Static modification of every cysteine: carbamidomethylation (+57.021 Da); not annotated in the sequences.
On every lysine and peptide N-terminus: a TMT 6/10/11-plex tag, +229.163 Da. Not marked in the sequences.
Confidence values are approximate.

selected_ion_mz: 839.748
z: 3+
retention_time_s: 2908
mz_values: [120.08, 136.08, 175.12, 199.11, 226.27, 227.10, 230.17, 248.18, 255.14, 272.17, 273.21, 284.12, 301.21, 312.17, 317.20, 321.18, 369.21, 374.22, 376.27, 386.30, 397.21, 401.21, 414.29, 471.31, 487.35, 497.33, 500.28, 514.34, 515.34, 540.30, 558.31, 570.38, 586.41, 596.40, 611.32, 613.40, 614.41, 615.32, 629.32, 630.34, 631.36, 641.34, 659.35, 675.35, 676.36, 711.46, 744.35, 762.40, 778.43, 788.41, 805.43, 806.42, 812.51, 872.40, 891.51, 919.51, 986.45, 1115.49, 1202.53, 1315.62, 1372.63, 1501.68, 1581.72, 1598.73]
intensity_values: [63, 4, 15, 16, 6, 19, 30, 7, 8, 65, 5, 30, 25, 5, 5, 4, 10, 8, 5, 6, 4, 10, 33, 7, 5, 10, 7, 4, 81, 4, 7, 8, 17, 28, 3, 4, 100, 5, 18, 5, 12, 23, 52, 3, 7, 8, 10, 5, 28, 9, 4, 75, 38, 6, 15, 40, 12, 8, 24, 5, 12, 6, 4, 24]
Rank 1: SGPSTFIPEGLSENQDEVEPR
Conf.: secure
Modified residues: only the fixed ones
Molecular formula: C105[13C]4H170N27[15N]O40
Intensity explained: 59%
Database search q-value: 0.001
Specificity: one end was not made by the enzyme
Order not shown by the fragments: P3-S4, G10-L11
Matched peaks: b6 (806.42) | y2 (272.17) | imm F (120.08) | b5 (659.35) | b7 (919.51) | int PEG (284.12) | tag ion (230.17) | a6 (778.43) | y14 (1598.73) | y10 (1202.53) | b5-H2O (641.34) | int PE (227.10) | y5 (629.32) | int PE-CO (199.11) | a7 (891.51) | y1 (175.12) | y8 (986.45) | y12 (1372.63) | a5 (631.36) | y6 (744.35) | y3 (401.21) | b6-H2O (788.41) | y2-NH3 (255.14) | b2 (374.22) | y9 (1115.49) | y4 (500.28) | b4 (558.31) | y7 (872.40) | y13 (1501.68) | b1 (317.20) | int IPEG (397.21) | b4-H2O (540.30) | y5-H2O (611.32)

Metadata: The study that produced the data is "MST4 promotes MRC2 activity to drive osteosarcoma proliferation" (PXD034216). Sample source (organism): Homo sapiens. Experimental condition: strain: SaOS-2; material: osteosarcoma cells; tmt mix: MST4 overexpression and empty vector control, three replicates each. Digested with trypsin. Fragment spectra were generated by HCD and measured on Orbitrap Fusion.